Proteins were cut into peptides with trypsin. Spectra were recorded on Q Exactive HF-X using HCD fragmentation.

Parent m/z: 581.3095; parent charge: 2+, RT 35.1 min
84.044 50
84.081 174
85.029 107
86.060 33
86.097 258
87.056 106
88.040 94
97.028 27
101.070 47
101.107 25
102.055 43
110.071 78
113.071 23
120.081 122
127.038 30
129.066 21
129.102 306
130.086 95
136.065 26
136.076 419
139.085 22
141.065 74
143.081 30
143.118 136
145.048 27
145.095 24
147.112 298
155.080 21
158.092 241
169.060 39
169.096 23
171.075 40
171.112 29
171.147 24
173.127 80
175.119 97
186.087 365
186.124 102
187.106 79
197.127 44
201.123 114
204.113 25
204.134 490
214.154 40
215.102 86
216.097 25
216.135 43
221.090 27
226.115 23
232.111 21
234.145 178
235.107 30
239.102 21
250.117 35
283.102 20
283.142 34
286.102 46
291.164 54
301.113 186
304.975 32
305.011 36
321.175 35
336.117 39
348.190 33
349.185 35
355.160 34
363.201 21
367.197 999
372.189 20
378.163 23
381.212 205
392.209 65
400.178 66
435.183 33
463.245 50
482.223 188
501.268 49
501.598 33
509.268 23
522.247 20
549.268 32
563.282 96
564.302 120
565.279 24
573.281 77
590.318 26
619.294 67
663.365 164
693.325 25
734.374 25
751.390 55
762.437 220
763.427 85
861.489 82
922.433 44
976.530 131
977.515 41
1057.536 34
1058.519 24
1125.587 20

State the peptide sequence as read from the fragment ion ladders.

The neutral mass of the precursor (m/z 581.3095, 2+) is 1160.604 Da.

y ladder (C-terminus first), start = water + proton (19.018):
y1 147.112: +128.094 = K
y2 234.145: +87.033 = S
y3 291.164: +57.019 = G
y4 392.209: +101.045 = T
y5 463.245: +71.036 = A
y6 564.302: +101.057 = T
y7 663.365: +99.063 = V
y8 762.437: +99.072 = V
y9 861.489: +99.052 = V
y10 976.530: +115.041 = D
Intact peptide (MH+) less the final y ion: 185.08 = possibly A + N, or G + Q

The b series goes from the N-terminus, and its starting value is a proton (1.007):
b2 186.087: +185.080 = possibly A + N, or G + Q
b3 301.113: +115.026 = D
b4 400.178: +99.065 = V

Result: <185.080>DVVVTATGSK, incomplete where a mass is shown.

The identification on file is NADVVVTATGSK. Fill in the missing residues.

NA accounts for the 185.080 gap (calc. 185.080).
The peptide's calculated mass is 1160.604 Da.

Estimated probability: 99%
Assignments: 84.081 Imm-K-NH3, 87.056 a1, 88.040 Imm-D, 101.107 Imm-K, 129.102 y1-H2O, 130.086 y1-NH3, 147.112 y1, 158.092 a2, 169.060 b2-NH3, 186.087 b2, 216.135 y2-H2O, 234.145 y2, 283.102 b3-H2O, 291.164 y3, 301.113 b3, 372.189 a4, 392.209 y4, 400.178 b4, 463.245 y5, 482.223 b5-NH3, 564.302 y6, 663.365 y7, 762.437 y8, 861.489 y9, 976.530 y10